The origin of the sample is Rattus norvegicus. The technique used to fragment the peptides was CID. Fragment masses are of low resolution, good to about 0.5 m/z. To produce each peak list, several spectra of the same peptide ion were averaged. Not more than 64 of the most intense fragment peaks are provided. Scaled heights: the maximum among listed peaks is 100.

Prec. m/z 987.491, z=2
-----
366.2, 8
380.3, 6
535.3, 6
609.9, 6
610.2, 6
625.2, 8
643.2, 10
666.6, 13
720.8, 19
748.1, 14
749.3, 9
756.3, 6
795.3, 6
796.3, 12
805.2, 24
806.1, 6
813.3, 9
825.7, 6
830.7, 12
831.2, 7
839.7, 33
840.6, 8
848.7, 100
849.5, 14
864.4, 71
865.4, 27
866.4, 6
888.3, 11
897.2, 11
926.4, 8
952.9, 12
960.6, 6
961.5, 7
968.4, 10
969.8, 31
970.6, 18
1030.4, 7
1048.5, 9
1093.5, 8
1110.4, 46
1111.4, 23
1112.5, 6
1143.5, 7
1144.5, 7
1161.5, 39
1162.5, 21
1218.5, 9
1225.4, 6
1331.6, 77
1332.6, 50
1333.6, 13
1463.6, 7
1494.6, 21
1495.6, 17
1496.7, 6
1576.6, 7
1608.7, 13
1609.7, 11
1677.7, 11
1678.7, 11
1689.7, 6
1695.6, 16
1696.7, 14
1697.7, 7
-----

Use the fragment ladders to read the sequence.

Given a precursor m/z of 987.491 and a charge of 2+, the neutral mass equals 1972.967 Da.

y series, read from the C-terminus, beginning at water plus a proton (19.018):
y(n) 366.2: +347.2 = a gap that this step does not resolve
y(n) 643.2: +277.0 = maybe N + Y; order not shown
y(n) 756.3: +113.1 = L/I
y(n) 813.3: +57.0 = G
y(n) 926.4: +113.1 = L/I
y(n) 1110.4: +184.0 = maybe A + L/I, or P + S; order not shown
y(n) 1225.4: +115.0 = D
y(n) 1463.6: +238.2 = maybe H + T; order not shown
y(n) 1576.6: +113.0 = L/I
y(n) 1689.7: +113.1 = L/I
The last y ion falls 284.3 short of MH+, which corresponds to maybe F + H, or H + M(+15.99), or K/Q + R; order not shown

b series, reading in from the N-terminus, initial value a proton (1.007):
b(n) 749.3: +748.3 = a gap that this step does not resolve
b(n) 864.4: +115.1 = D
b(n) 961.5: +97.1 = P
b(n) 1048.5: +87.0 = S
b(n) 1161.5: +113.0 = L/I
b(n) 1218.5: +57.0 = G
b(n) 1331.6: +113.1 = L/I
b(n) 1494.6: +163.0 = Y
b(n) 1608.7: +114.1 = N
b(n) 1695.6: +86.9 = S
What remains between the final b ion and the whole peptide (MH+, less water)? 260.4 = maybe E + M, or F + L/I, or L/I + M(+15.99), or P + Y; order not shown

Partial sequence: {284.3}LL{238.2}DPSLGLYNS{260.4}. I and L are not distinguished.

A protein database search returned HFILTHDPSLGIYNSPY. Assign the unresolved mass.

284.3 Da is HF, whose residues add up to 284.127.
238.2 Da is TH, whose residues add up to 238.107.
260.4 Da is PY, whose residues add up to 260.116.
Total: 1972.968 Da calculated, 1972.967 Da from the precursor.

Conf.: 0.99
Assigned peaks:
366.2	y3 +SPY
643.2	y5 +YN
756.3	y6 +I
813.3	y7 +G
926.4	y8 +L
1110.4	y10 +PS
1225.4	y11 +D
1463.6	y13 +TH
1576.6	y14 +L
1689.7	y15 +I
749.3	b6
864.4	b7 +D
961.5	b8 +P
1048.5	b9 +S
1161.5	b10 +L
1218.5	b11 +G
609.9	b11²⁺
1331.6	b12 +I
1494.6	b13 +Y
1608.7	b14 +N
1695.6	b15 +S
848.7	b15²⁺
625.2	y5-H2O
795.3	y7-H2O
1093.5	y10-NH3
380.3	b3-H2O
1030.4	b9-H2O
1143.5	b10-H2O
1144.5	b10-NH3
1677.7	b15-H2O
865.4	b7+i
1111.4	y10+i
1162.5	b10+i
1332.6	b12+i
1495.6	b13+i
1609.7	b14+i
1696.7	b15+i